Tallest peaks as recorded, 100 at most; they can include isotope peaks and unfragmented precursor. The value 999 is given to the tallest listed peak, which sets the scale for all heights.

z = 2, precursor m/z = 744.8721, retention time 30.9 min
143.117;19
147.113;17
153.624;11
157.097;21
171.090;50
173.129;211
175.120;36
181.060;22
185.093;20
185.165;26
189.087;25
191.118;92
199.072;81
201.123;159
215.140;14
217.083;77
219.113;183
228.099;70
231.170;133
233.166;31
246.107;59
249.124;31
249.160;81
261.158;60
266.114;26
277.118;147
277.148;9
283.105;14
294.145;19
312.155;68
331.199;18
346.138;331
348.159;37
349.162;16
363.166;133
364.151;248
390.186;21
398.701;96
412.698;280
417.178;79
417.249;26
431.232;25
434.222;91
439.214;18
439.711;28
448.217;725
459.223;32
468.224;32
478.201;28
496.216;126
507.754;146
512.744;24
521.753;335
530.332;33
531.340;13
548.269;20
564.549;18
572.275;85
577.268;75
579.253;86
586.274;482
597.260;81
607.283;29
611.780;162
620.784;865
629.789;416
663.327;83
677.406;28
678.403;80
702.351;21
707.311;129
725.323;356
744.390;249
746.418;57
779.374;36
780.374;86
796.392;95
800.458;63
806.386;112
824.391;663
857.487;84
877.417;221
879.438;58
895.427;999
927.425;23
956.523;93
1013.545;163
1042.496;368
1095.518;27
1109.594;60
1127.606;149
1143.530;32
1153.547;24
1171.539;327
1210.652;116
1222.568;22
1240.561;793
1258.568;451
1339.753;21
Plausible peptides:
#1 PSSSHTQVAFESIV: 99%
Mods: none; Formula: C65H101N17O23; Error: +2.7 ppm; Explained intensity: 76%; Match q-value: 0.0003; Species: Arabidopsis thaliana; Order not shown by the fragments: P1-S2, S3-H5, I13-V14
Fragment annotation:
157.097	a2+
173.129	internal SI-CO
185.093	b2+
189.087	internal ES-CO
191.118	internal AF-CO
199.072	internal ES-H2O
201.123	internal SI
217.083	internal ES
219.113	internal AF
231.170	y2+
249.124	internal FE-CO
277.118	internal FE
346.138	internal FES-H2O
363.166	b7++
364.151	internal FES
412.698	b8++
439.214	b9-H2O++
448.217	b9++
468.224	a5+
478.201	b5-H2O+
496.216	b5+
512.744	b10-H2O++
521.753	b10++
577.268	b11-H2O++
579.253	b6-H2O+
586.274	b11++
597.260	b6+
620.784	b12-H2O++
629.789	b12++
707.311	b7-H2O+
725.323	b7+
796.392	a8+
806.386	b8-H2O+
824.391	b8+
877.417	b9-H2O+
895.427	b9+
1042.496	b10+
1171.539	b11+
1240.561	b12-H2O+
1258.568	b12+

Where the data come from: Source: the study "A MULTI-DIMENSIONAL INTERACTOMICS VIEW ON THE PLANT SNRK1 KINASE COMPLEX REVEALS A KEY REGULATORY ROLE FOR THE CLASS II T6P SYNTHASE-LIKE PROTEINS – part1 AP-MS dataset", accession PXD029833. The sample was prepared from Arabidopsis thaliana. The protein sample was treated with trypsin for digestion.